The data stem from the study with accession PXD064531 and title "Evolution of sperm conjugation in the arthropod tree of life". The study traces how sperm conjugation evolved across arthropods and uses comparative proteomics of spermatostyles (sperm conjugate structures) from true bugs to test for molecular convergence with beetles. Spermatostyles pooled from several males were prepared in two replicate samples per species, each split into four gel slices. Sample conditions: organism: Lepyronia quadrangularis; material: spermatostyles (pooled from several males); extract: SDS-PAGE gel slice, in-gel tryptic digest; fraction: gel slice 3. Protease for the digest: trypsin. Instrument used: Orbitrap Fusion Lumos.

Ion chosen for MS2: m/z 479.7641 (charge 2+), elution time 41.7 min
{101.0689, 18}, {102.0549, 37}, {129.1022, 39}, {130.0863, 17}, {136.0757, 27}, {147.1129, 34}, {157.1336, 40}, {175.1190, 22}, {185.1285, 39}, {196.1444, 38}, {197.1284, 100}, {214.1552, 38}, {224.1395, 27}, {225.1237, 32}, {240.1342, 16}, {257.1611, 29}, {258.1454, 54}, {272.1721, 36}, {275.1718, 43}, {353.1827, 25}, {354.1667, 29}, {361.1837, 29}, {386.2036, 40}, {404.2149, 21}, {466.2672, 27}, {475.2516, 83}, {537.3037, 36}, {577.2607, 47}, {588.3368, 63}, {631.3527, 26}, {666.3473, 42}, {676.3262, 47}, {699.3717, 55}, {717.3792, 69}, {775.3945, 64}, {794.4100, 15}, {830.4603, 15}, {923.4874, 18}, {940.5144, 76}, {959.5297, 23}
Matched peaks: {"y1+ +K": 147.11, "y2+ +Q": 275.17, "y3+ +E": 404.21, "y4+ +A": 475.25, "y5+ +I": 588.34, "y6+ +E": 717.38, "y7+ +L": 830.46, "y1-H2O+": 129.10, "y1-NH3+": 130.09, "y2-H2O+": 257.16, "y2-NH3+": 258.15, "y3-H2O+": 386.20, "y6-H2O+": 699.37, "b2-H2O+": 224.14, "b2-NH3+": 225.12, "b3-H2O+": 353.18, "b3-NH3+": 354.17, "b4-H2O+": 466.27, "b5-H2O+": 537.30, "b6-H2O+": 666.35, "b7-H2O+": 794.41, "a2+": 214.16, "internal-IA-CO": 157.13, "internal-IA": 185.13, "immonium E": 102.05}
Best match: QLEIAEQK (0.45); else QLEIEAQK (0.30)